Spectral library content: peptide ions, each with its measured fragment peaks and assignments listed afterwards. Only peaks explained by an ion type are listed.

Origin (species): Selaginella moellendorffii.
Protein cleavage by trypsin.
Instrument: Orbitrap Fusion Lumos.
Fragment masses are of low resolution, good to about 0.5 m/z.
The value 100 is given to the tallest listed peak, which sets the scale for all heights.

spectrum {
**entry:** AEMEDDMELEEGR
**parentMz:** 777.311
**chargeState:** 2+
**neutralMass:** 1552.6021
m/z  RelativeIntensity  ion
603.27  100  y5
604.30  20  y5 M+1
677.23  59  y11++
732.44  29  y6
768.45  73  precursor-H2O++
863.65  23  y7
951.40  25  b8
978.66  32  y8
1064.67  21  b9
1093.72  40  y9
1222.78  19  y10
}
Assignment confidence: 0.99